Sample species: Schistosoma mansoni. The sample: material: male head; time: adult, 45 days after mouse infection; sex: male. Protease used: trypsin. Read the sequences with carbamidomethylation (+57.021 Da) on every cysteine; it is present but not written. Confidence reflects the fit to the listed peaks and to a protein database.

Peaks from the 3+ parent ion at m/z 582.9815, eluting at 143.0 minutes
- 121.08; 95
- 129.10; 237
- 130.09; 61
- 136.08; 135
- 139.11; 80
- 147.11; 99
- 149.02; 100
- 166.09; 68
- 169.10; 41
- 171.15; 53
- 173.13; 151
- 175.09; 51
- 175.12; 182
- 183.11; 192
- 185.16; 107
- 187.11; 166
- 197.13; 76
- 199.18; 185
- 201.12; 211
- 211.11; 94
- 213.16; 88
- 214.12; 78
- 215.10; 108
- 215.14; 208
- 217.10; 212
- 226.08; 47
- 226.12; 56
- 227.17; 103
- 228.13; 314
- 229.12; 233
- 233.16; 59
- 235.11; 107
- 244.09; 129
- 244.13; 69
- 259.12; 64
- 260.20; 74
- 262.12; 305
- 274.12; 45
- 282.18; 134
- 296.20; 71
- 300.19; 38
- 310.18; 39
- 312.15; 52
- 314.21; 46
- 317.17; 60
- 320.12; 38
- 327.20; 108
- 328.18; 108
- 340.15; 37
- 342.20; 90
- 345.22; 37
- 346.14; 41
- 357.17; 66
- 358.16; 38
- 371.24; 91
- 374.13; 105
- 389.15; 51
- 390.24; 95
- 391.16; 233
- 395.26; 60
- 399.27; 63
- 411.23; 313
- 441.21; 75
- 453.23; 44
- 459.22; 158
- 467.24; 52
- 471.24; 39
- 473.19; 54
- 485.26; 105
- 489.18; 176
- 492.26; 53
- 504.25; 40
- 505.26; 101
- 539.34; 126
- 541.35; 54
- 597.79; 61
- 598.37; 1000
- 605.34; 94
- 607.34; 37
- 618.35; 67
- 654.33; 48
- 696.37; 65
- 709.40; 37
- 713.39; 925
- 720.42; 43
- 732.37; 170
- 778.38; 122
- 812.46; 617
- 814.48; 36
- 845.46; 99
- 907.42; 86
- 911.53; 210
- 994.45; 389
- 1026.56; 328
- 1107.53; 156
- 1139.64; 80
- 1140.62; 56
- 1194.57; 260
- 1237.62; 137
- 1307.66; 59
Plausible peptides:
- LNVLLSLSECLDKDK (prob. 0.99)
Modifications: only the fixed ones | Elemental formula: C75H131N19O26S | Theoretical neutral mass: 1745.9233 Da | Explained intensity: 20% | Cleavages seen: 12 of 14 | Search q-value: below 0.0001 | Precursor neutral mass: 1745.923 Da | Residues whose order the peaks leave open: L1-N2, K13-D14
Peak identities: 147.11 is y1, 390.24 is y3, 505.26 is y4, 618.35 is y5, 778.38 is y6, 907.42 is y7, 994.45 is y8, 1107.53 is y9, 1194.57 is y10, 597.79 is y10++, 654.33 is y11++, 228.13 is b2, 327.20 is b3, 129.10 is y1-H2O, 130.09 is y1-NH3, 244.13 is y2-H2O, 187.11 is y3-NH3++, 211.11 is b2-NH3, 310.18 is b3-NH3